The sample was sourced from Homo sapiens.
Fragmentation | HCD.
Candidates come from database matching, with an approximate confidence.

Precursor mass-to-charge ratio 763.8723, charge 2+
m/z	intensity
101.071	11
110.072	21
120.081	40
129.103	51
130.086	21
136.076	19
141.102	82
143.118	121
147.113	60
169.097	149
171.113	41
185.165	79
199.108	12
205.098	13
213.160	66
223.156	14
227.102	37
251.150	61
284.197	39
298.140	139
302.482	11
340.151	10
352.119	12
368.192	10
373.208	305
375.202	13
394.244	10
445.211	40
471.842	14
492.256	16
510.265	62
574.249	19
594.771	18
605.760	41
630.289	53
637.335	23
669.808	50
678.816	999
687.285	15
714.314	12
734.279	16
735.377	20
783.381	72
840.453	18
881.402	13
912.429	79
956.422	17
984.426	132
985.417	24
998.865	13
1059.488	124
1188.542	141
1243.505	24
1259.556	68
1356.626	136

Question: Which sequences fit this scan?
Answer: AVPAEFEC(+57.02)IHPEK
Confidence in the match: 99%

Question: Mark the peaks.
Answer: 147.11 (y1), 373.21 (y3), 510.27 (y4), 783.38 (y6), 912.43 (y7), 1059.49 (y8), 1188.54 (y9), 594.77 (y9^2+), 630.29 (y10^2+), 1356.63 (y11), 678.82 (y11^2+), 171.11 (b2), 129.10 (y1-18), 130.09 (y1-17), 492.26 (y4-18), 669.81 (y11-18^2+), 143.12 (a2), 141.10 (int. PA-28), 169.10 (int. PA), 199.11 (int. PE-28), 223.16 (int. IH-28), 227.10 (int. PE), 251.15 (int. IH), 298.14 (int. PAE), 445.21 (int. PAEF), 574.25 (int. PAEFE), 734.28 (int. PAEFEC(+57.02)), 110.07 (imm. H), 120.08 (imm. F)

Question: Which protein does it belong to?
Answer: Copine-1 (CPNE1, Q99829), residues 236 to 248.